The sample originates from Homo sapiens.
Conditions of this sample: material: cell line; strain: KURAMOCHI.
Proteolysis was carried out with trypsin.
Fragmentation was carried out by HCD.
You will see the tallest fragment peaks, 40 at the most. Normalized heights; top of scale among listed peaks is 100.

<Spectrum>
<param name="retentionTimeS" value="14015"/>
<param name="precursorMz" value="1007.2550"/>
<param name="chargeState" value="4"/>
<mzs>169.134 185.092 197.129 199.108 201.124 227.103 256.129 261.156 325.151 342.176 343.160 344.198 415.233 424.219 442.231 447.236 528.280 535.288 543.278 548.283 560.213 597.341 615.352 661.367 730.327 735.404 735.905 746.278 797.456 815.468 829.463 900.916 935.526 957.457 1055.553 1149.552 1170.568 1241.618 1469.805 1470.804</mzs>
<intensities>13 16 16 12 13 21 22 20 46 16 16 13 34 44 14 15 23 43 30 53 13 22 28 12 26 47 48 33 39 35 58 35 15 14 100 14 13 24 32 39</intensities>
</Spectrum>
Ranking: {"VTPVFASIPSDTTVEVGANVQLPC(+57.02)SSQGEPEPAITWNK": "90%"}
PTMs: carbamidomethylation on C24
Molecular formula: C177H277N45O60S
Calculated monoisotopic mass: 4024.9728 Da
Mass error: +4.5 ppm
Share of listed intensity explained: 57%
Source protein: Peroxidasin homolog (PXDN, Q92626)
Location: 523-560
Precursor neutral mass: 4024.991 Da
Residues whose order the peaks leave open: V1-T2, P3-A6, S7-I8, P9-Q21, P23-Q27, G28-E29, P30-E31, P32-A33, N37-K38
Explained peaks: 261.156 = y2; 447.236 = y3; 548.283 = y4; 661.367 = y5; 829.463 = y7; 415.233 = y7 2+; 1055.553 = y9; 528.280 = y9 2+; 1241.618 = y11; 900.916 = y16 2+; 957.457 = y17 2+; 201.124 = b2; 615.352 = b6; 815.468 = b8; 597.341 = b6-H2O; 797.456 = b8-H2O; 169.134 = PV-CO internal; 185.092 = PS internal; 197.129 = PV internal; 199.108 = TP internal; 227.103 = EP internal; 342.176 = NVQ internal; 344.198 = PVF internal; 560.213 = PC(+57.02)SSQ internal